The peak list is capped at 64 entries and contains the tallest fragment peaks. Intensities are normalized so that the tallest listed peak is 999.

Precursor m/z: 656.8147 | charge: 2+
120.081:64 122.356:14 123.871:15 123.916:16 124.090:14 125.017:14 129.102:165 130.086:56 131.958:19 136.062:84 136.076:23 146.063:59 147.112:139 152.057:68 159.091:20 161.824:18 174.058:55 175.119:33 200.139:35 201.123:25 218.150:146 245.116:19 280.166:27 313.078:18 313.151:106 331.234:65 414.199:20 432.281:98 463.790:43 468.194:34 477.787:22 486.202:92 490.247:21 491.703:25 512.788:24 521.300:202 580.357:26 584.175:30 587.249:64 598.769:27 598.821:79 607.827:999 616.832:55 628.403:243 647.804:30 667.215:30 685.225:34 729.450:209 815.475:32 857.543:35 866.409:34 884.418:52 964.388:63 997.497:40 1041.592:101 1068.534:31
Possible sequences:
#1 [+42.0106]-MDS[+79.9663]KTPVTLAK - 0.99
Theoretical neutral mass: 1311.6146 Da
Share of listed intensity explained: 77%
Neutral mass: 1311.615 Da
Fragment annotation: 147.11 (y(1)), 218.15 (y(2)), 331.23 (y(3)), 432.28 (y(4)), 628.40 (y(6)), 729.45 (y(7)), 857.54 (y(8)), 174.06 (b(1)), 584.18 (b(4)), 685.23 (b(5)), 491.70 (b(8) 2+), 129.10 (y(1)-H2O), 130.09 (y(1)-NH3), 200.14 (y(2)-H2O), 201.12 (y(2)-NH3), 463.79 (y(9)-H3PO4 2+), 1041.59 (y(10)-H3PO4), 521.30 (y(10)-H3PO4 2+), 486.20 (b(4)-H3PO4), 587.25 (b(5)-H3PO4), 667.22 (b(5)-H2O), 884.42 (b(8)-H3PO4), 964.39 (b(8)-H2O), 997.50 (b(9)-H3PO4), 1068.53 (b(10)-H3PO4), 146.06 (a(1)), 607.83 (parent-H3PO4 2+), 647.80 (parent-H2O 2+)

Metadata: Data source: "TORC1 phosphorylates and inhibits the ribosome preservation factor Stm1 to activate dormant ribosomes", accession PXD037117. The study covers Saccharomyces cerevisiae and Homo sapiens. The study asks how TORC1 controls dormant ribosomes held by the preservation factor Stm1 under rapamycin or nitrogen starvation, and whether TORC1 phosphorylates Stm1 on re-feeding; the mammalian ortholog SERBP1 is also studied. Sample details: extract: phosphopeptides (Fe(III)-IMAC enrichment). Spectrometer: Orbitrap Fusion Lumos.